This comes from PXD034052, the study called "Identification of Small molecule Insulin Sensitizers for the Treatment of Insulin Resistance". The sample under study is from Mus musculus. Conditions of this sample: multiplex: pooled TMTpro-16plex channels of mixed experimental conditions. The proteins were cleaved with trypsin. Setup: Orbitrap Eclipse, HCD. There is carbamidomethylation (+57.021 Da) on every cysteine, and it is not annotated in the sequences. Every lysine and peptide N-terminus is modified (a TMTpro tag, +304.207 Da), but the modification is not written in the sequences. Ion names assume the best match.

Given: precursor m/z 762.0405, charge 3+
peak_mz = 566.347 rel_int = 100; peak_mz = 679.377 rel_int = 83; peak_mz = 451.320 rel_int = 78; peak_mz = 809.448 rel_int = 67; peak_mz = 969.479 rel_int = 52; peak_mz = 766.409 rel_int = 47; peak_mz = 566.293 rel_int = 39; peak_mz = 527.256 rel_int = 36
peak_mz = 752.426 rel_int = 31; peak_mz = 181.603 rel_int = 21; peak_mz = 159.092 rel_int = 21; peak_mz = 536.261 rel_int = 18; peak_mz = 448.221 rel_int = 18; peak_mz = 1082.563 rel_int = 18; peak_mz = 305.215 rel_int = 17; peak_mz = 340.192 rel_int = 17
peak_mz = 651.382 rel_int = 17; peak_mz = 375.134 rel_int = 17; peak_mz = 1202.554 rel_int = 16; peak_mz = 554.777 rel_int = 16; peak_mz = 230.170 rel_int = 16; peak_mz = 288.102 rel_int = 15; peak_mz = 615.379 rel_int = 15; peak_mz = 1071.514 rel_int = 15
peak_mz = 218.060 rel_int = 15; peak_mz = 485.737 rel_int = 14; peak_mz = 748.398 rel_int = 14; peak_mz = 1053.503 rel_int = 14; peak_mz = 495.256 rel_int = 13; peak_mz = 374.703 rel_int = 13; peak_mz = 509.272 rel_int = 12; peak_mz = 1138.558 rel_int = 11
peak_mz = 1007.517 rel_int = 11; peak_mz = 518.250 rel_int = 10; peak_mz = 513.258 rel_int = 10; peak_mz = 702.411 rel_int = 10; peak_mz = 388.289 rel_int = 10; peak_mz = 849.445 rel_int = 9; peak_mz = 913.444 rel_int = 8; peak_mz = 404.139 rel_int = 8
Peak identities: {"y(1) +K": 451.320, "y(2) +D": 566.347, "y(3) +W": 752.426, "y(4) +G": 809.448, "y(5) +C": 969.479, "y(6) +I": 1082.563, "b(2) +GM[+15.9949]": 509.272, "b(3) +G": 566.293, "b(4) +L": 679.377, "b(5) +S": 766.409, "b(6) +M[+15.9949]": 913.444, "b(8) +GT": 1071.514, "b(9) +M": 1202.554, "b(4)-CH4SO": 615.379, "b(5)-CH4SO": 702.411, "b(5)-H2O": 748.398, "b(6)-CH4SO": 849.445, "b(8)-CH4SO": 1007.517, "b(8)-H2O": 1053.503, "b(9)-CH4SO": 1138.558, "a(4)": 651.382, "internal CG": 218.060, "internal CGW": 404.139, "Imm-W": 159.092, "tag ion": 305.215}
Possible peptides:
1. GM[+15.9949]GLSM[+15.9949]GTMICGWDK (prob. 99%)
Precursor mass error: -0.9 ppm; Explained intensity: 75%; Cleavages seen: 12 of 14; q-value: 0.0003; From protein: Proteasome subunit beta type-5 (Psmb5, O55234); Location: 151-165; Organism: Mus musculus; Observed mass: 2283.100 Da; Residues whose order the peaks leave open: G1-M2, G7-T8